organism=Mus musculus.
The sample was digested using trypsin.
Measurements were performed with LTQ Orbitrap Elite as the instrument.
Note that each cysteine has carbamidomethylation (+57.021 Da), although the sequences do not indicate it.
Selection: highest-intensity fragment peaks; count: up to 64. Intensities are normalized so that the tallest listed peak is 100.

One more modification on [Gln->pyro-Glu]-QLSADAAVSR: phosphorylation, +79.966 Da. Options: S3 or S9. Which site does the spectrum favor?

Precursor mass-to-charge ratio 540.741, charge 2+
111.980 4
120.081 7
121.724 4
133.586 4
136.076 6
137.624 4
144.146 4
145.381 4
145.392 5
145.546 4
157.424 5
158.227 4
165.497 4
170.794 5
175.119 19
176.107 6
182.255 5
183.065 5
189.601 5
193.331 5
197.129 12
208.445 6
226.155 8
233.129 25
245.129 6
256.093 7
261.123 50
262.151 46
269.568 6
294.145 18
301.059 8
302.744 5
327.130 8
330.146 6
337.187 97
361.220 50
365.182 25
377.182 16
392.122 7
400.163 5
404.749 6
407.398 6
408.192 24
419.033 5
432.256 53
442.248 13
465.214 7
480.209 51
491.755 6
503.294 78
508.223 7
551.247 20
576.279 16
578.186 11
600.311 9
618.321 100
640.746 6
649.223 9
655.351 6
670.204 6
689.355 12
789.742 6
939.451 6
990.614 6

Result: site S3, [Gln->pyro-Glu]-QLS[Phospho]ADAAVSR. It is S3, and not S9, that fits y4 at 432.256, y5 at 503.294 and y6 at 618.321.

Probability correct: 99%
Annotated peaks: y1 175.12, a2 197.13, y2 262.15, b3-H3PO4 294.15, y3 361.22, b4-H3PO4 365.18, b3 392.12, y4 432.26, b5-H3PO4 480.21, p-H3PO4 2+ 491.76, y5 503.29, b6-H3PO4 551.25, b5 578.19, y6-H2O 600.31, y6 618.32, b6 649.22, y7 689.36